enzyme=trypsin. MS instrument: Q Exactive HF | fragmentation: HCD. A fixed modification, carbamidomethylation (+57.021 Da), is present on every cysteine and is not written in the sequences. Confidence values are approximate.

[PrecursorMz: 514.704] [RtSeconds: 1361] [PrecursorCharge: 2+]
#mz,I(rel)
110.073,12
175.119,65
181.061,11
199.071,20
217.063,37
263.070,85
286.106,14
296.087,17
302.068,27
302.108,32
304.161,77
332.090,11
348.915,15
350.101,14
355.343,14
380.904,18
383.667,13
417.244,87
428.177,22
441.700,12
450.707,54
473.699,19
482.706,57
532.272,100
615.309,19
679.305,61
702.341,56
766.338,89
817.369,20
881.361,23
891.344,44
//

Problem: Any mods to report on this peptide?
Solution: Yes, the peptide is modified: oxidation on M1 and oxidation on M4.

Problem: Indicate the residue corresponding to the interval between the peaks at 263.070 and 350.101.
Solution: The interval measures 87.031 and matches serine (S), residue mass 87.032.

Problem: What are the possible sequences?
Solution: M[Oxidation]DSM[Oxidation]DLER (0.99)

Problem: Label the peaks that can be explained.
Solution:
175.119	y1+
199.071	b2-CH4SO+
263.070	b2+
304.161	y2+
332.090	b3-H2O+
350.101	b3+
417.244	y3+
482.706	precursor-CH4SO++
532.272	y4+
615.309	y5-CH4SO+
679.305	y5+
702.341	y6-CH4SO+
766.338	y6+
817.369	y7-CH4SO+
881.361	y7+

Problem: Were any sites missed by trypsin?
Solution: Count: 0.